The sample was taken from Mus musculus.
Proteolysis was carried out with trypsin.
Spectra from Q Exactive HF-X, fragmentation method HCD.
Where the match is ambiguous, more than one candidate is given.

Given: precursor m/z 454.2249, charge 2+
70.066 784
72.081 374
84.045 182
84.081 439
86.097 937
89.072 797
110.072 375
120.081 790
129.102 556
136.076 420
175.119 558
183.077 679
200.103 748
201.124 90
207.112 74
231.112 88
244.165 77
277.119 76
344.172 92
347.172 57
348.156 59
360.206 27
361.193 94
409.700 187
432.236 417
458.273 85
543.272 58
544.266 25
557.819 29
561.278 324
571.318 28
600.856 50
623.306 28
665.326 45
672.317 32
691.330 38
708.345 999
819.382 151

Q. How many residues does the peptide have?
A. It has 7 residues.

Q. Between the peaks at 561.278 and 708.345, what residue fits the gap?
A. Gap: 147.067 | Match: phenylalanine (F) | Residue mass: 147.068

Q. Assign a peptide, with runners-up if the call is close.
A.
- AQFEAWR - 99%

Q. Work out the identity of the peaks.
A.
  175.119 y1
  432.236 y3
  561.278 y4
  708.345 y5
  200.103 b2
  347.172 b3
  344.172 y2-NH3
  543.272 y4-H2O
  819.382 y6-NH3
  409.700 y6-H2O^2
  183.077 b2-NH3
  277.119 int FE
  348.156 int FEA
  84.045 immonium E-H2O
  120.081 immonium F

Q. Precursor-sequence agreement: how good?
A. theoretical_mz=454.2247; error=+0.5 ppm.

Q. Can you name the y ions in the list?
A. y1, y3, y4 and y5.